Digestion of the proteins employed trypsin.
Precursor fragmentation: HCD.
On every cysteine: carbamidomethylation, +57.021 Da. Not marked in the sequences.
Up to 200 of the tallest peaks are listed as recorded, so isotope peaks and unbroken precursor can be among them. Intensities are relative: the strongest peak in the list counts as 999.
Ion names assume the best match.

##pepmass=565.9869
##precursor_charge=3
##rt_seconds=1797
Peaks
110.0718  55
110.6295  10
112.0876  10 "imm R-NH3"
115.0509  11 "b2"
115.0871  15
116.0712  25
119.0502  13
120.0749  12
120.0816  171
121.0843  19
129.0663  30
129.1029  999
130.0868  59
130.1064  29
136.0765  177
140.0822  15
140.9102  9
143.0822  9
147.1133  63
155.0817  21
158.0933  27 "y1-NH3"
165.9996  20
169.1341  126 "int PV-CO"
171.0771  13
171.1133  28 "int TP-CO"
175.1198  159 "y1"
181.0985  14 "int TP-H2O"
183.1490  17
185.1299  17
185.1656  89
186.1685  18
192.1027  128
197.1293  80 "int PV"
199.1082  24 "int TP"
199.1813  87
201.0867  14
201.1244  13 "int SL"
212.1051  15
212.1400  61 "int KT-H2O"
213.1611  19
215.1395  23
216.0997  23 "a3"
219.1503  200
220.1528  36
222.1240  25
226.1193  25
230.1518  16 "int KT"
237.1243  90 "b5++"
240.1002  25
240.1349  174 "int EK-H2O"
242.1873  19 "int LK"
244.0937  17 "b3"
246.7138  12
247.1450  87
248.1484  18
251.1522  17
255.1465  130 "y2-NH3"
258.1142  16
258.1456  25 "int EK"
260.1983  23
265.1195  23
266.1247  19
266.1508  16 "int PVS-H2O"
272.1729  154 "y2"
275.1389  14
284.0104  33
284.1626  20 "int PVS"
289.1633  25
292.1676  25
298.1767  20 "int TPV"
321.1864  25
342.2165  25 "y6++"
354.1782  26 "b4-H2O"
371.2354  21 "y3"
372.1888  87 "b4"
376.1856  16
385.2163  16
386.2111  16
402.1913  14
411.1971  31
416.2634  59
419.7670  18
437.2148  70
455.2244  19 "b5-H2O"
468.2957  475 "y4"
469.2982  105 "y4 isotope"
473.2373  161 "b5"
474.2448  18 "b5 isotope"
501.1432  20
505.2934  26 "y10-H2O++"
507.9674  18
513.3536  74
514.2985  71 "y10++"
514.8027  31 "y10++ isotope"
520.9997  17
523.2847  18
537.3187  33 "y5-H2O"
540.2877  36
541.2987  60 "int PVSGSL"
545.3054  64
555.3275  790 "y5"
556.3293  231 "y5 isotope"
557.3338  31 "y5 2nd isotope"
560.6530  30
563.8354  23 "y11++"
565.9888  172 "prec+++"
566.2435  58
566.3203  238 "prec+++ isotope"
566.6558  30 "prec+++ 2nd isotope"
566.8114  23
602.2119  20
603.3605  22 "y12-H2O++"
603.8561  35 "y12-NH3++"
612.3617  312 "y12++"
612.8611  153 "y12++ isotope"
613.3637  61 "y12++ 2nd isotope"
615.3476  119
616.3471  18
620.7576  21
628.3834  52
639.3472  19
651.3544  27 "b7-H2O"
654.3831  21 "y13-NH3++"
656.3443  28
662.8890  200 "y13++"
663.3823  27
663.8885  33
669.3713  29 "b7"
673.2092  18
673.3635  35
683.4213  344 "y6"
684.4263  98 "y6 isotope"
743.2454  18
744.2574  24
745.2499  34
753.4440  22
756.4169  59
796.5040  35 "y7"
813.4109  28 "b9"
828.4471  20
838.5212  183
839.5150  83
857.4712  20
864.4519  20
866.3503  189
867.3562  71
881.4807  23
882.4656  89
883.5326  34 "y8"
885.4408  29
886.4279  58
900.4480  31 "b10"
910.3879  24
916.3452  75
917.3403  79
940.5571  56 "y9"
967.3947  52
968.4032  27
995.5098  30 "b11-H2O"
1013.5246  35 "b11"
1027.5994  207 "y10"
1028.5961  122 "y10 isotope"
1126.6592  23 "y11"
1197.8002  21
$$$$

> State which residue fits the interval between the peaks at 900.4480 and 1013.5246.
Difference 113.0766, in line with leucine or isoleucine (L/I) (residue mass 113.0841).

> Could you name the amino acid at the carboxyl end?
R (arginine).

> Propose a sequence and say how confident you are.
1. GGEKTPVSGSLKSPVPR: 0.99

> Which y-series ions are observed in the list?
y1, y2, y3, y4, y5, y6, y7, y8, y9, y10, y11, y12 and y13.

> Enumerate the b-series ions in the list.
b2, b3, b4, b5, b7, b9, b10 and b11.

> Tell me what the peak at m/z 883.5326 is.
The peak at m/z 883.5326 is y8: the last 8 residues (SLKSPVPR), charge 1+.

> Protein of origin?
THO complex subunit 2 (THOC2, Q8NI27), residues 1381 to 1397.